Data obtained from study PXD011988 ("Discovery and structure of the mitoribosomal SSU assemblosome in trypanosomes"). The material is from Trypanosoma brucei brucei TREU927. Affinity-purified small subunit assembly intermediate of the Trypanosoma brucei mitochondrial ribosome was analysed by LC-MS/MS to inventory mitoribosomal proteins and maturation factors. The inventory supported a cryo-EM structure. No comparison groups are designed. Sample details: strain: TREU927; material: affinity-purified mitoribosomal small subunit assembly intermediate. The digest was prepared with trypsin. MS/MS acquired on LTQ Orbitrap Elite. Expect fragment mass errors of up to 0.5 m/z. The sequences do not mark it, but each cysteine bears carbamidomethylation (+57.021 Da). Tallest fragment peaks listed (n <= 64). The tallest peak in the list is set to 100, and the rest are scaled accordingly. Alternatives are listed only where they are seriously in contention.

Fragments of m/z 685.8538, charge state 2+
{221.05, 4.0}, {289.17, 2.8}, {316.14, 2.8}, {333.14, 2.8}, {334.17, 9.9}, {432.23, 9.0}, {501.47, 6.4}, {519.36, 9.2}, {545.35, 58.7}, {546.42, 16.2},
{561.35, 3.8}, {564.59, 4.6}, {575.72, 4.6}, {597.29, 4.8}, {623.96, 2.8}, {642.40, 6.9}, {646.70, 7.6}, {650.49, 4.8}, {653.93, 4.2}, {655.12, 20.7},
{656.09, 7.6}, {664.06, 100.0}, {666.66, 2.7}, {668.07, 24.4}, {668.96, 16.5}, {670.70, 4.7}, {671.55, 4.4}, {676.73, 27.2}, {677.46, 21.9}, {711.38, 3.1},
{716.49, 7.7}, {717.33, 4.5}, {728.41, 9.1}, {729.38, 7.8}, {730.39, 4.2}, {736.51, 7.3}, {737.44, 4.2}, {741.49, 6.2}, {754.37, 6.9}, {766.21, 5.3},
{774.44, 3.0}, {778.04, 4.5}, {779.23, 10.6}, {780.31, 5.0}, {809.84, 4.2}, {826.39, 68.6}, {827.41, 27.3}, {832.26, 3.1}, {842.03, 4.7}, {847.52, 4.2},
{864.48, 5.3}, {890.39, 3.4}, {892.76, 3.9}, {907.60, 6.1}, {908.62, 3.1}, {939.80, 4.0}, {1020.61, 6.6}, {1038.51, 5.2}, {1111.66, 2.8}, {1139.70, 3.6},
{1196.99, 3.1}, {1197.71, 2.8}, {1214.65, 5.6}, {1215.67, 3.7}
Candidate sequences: unassigned